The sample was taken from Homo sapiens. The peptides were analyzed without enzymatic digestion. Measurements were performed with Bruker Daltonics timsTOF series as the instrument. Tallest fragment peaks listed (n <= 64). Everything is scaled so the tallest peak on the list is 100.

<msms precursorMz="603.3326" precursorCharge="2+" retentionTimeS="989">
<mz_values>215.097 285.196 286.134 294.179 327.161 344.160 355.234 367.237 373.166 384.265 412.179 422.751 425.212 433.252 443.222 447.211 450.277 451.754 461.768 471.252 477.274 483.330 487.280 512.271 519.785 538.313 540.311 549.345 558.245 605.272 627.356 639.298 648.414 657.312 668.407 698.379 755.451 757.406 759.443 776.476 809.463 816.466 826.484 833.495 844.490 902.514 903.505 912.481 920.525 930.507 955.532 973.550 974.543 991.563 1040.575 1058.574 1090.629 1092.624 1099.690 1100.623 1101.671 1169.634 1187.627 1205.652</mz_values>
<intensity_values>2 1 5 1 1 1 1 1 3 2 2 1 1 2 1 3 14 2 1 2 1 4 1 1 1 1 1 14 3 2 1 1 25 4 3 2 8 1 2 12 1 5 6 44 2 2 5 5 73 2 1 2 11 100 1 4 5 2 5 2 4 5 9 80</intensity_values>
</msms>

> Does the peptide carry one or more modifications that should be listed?
No reportable modification.

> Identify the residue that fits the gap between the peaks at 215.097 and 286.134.
The difference is 71.037, which corresponds to alanine (A), residue mass 71.037.

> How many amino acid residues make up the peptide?
The peptide is 11 residues long.

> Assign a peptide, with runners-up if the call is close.
DVASGQVVRKF (high, 99%)

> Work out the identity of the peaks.
991.563 -> y9, 1205.652 -> p, 920.525 -> y8, 833.495 -> y7, 648.414 -> y5, 549.345 -> y4, 450.277 -> y3, 776.476 -> y6, 974.543 -> y9-NH3, 903.505 -> y8-NH3, 1090.629 -> y10, 286.134 -> b3, 816.466 -> y7-NH3, 912.481 -> b9, 657.312 -> b7, 483.330 -> int(VVRK), 558.245 -> b6, 373.166 -> b4, 759.443 -> y6-NH3, 902.514 -> y8-H2O, 215.097 -> b2, 451.754 -> y8-H2O++, 433.252 -> y3-NH3, 973.550 -> y9-H2O, 384.265 -> int(VRK), 412.179 -> b5-H2O, 487.280 -> y9-H2O++, 294.179 -> y2, 1040.575 -> b10, 285.196 -> int(RK), 512.271 -> b10-NH3++, 639.298 -> b7-H2O

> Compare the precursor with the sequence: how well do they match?
Referenced to the computed m/z of 603.3355, the error is -4.8 ppm.

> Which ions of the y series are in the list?
y2, y3, y4, y5, y6, y7, y8, y9 and y10.

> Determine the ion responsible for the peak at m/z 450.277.
The ion observed at m/z 450.277 is y3. It represents the last 3 residues (RKF), charge 1+.

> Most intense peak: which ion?
The ion at m/z 991.563 is y9, corresponding to the last 9 residues (ASGQVVRKF), charge 1+.